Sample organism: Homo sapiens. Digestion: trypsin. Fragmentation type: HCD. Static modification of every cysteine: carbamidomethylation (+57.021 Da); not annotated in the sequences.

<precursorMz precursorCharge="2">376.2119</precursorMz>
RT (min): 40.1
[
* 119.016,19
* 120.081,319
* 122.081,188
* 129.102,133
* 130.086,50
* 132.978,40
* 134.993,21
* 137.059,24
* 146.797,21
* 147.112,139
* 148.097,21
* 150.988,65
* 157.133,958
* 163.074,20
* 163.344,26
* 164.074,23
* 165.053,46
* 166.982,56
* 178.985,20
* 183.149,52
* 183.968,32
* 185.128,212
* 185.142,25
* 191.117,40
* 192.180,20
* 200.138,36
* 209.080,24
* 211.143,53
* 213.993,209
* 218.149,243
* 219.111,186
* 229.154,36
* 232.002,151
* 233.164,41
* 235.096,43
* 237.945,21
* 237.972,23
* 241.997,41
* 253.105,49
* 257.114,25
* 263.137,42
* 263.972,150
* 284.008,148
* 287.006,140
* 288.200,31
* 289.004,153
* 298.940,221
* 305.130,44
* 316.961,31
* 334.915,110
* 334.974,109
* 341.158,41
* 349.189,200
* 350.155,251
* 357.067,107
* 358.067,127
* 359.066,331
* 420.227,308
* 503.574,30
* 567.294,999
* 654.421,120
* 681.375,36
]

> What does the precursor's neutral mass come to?
That works out to 750.409 Da: (m/z − 1.00728) × 2.

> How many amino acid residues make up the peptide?
Length: 7 residues.

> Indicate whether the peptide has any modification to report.
Nope.

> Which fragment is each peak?
120.08,imm(F)
129.10,y1-H2O
130.09,y1-NH3
147.11,y1
157.13,a2
185.13,b2
191.12,FA-CO internal
200.14,y2-H2O
218.15,y2
219.11,FA internal
349.19,y3
420.23,y4
567.29,y5

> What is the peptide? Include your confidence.
- ALFAMAK: 98%